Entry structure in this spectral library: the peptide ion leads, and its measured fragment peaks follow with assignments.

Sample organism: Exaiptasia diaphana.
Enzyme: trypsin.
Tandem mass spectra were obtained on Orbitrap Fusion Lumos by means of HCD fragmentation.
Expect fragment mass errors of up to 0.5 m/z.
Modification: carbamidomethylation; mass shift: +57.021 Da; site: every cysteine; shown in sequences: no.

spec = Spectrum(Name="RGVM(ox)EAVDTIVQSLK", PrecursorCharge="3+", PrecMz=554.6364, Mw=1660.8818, ions={660.2: (100, "b6"), 589.2: (98, "b5"), 574.3: (98, "y5"), 903.4: (80, "y8"), 295.3: (55, "b5^2+"), 330.5: (49, "b6^2+"), 120.1: 48, 537.1: (44, "y10^2+"), 904.4: (39, "y8 iso1"), 759.3: (38, "b7"), 475.3: (38, "y4"), 789.4: 37, 661.2: (36, "b6 iso1"), 575.3: (36, "y5 iso1"), 455.2: 36, 687.3: (33, "y6"), 1002.4: (32, "y9"), 874.3: (31, "b8"), 258.1: 30, 590.2: (30, "b5 iso1"), 129.1: 29, 788.4: (29, "y7"), 885.4: (28, "y8-H2O"), 975.3: (28, "b9"), 136.1: 27, 187.1: 27, 717.3: 26, 347.2: (26, "y3"), 215.1: 26, 147.1: (26, "y1"), 460.1: (25, "b4"), 526.2: 25, 143.1: 25, 130.1: 24, 230.4: 23, 536.2: 22, 201.1: 22, 538.2: 22, 488.3: (22, "b9^2+"), 286.1: 21, 509.2: 21, 527.2: 21, 457.1: 21, 957.4: (21, "b9-H2O"), 688.4: 21, 298.4: 21, 458.2: 20, 441.2: 20, 502.3: 20, 263.2: 20, 810.3: 20, 480.3: 19, 822.3: 19, 217.1: 19, 175.1: 19, 545.3: 19, 199.1: 19, 185.1: 18, 250.1: 18, 479.4: 18, 525.2: 18, 443.2: 18, 718.3: 17, 456.1: 17})
Est. probability: 99%

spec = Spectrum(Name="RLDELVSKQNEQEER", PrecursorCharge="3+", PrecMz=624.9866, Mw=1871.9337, ions={129.2: 100, 514.3: (96, "b4"), 619.4: 79, 616.0: 79, 804.3: (64, "y6"), 932.3: (60, "y7"), 726.3: (56, "b6"), 813.3: (48, "b7"), 848.3: 48, 627.3: (47, "b5"), 620.0: 47, 607.3: 45, 671.3: 43, 175.1: (42, "y1"), 535.5: (41, "b9^2+ or y13^3+"), 615.2: 41, 941.4: (40, "b8"), 943.4: 40, 561.1: (39, "y4"), 642.3: 38, 613.4: 38, 727.3: 37, 820.3: 36, 526.2: 36, 574.2: (35, "y9^2+"), 749.2: 35, 541.3: 35, 185.1: 34, 805.3: (34, "y6 iso1"), 572.5: 33, 800.5: 33, 216.1: 32, 606.3: 32, 842.3: 31, 690.3: (31, "y5"), 593.3: 30, 136.1: 30, 612.2: 29, 529.2: 29, 532.4: 29, 592.4: (29, "b10^2+"), 698.3: (28, "a6"), 728.2: 27, 734.3: 27, 933.3: (27, "y7 iso1"), 304.2: (27, "y2"), 157.1: (27, "y1-H2O"), 828.3: 27, 458.1: (27, "y7-NH3^2+ or y7-H2O^2+"), 770.4: 27, 761.5: 26, 583.6: 26, 590.0: 26, 1027.3: 26, 797.3: 26, 618.6: 26, 202.0: 25, 147.1: 25, 849.4: 25, 621.2: 25, 950.3: 25, 472.5: 25, 741.4: 25, 786.2: (24, "y6-H2O")})
Est. probability: 99%

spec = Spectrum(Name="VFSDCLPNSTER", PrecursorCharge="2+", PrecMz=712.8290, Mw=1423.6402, ions={703.3: (100, "y6"), 1178.4: (60, "y10"), 704.3: 52, 129.1: 45, 219.1: (41, "a2"), 120.0: (34, "imm(F)"), 1179.4: (33, "y10 iso1"), 976.3: (31, "y8"), 1091.3: (21, "y9"), 816.4: (21, "y7"), 136.0: 20, 668.3: 20, 175.0: (19, "y1"), 247.1: (17, "b2"), 817.4: 17, 1184.4: 16, 143.0: 15, 977.3: (15, "y8 iso1"), 244.1: 14, 686.3: 14, 1092.3: (13, "y9 iso1"), 685.2: (13, "y6-H2O"), 1182.4: 12, 216.1: 12, 655.2: 12, 695.3: 12, 147.0: 11, 691.3: 11, 363.1: 11, 195.1: 11, 187.1: 11, 130.1: 11, 159.0: 11, 185.1: 11, 486.6: 11, 979.5: 11, 606.2: (11, "y5"), 272.1: 10, 694.3: 10, 669.3: 10, 1180.3: 10, 623.2: 10, 609.1: (10, "b5"), 680.5: 10, 660.3: 9, 199.1: 9, 615.3: 9, 226.1: 9, 940.4: 9, 201.1: 9, 846.3: 9, 559.4: 9, 503.5: 9, 385.1: 9, 706.3: 9, 690.6: 9, 656.2: 9, 643.3: 8, 917.2: 8, 439.2: 8, 213.1: 8, 518.2: 8, 258.1: 8, 603.3: 8})
Est. probability: 99%

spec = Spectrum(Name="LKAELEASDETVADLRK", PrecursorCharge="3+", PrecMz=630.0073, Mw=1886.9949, ions={129.0: (100, "y1-H2O"), 136.0: 65, 823.9: (65, "y15^2+"), 602.3: (52, "y5"), 201.1: 38, 765.3: 31, 708.3: 30, 852.4: 30, 551.7: 29, 416.2: (27, "y3"), 701.3: (27, "y6"), 724.3: 26, 802.3: (26, "y7"), 603.2: (25, "y5 iso1"), 175.1: 25, 563.2: 25, 592.4: 24, 746.3: 24, 825.0: 24, 143.1: 24, 531.3: (24, "y4"), 411.2: 23, 243.0: 23, 242.1: (23, "b2"), 876.3: 22, 130.0: 22, 215.2: 22, 747.3: 21, 279.1: 21, 613.3: 21, 147.1: (21, "y1"), 612.3: 20, 621.4: 20, 788.5: (19, "y14^2+"), 199.1: 19, 358.1: 19, 624.2: (19, "parent-H2O^3+"), 981.4: 19, 869.3: 19, 617.2: 18, 831.4: 17, 772.3: 17, 919.4: 17, 244.1: 17, 1133.4: (17, "y10"), 245.1: 17, 1032.3: 17, 766.4: 17, 185.1: 16, 618.2: 16, 745.2: 16, 171.0: 16, 709.4: 16, 860.3: 16, 702.4: (15, "y6 iso1"), 594.5: 15, 454.1: 15, 568.2: 15, 501.1: 15, 667.4: (15, "y12^2+"), 564.3: 15, 1005.3: 15, 888.4: (15, "y16^2+"), 763.3: 15})
Est. probability: 99%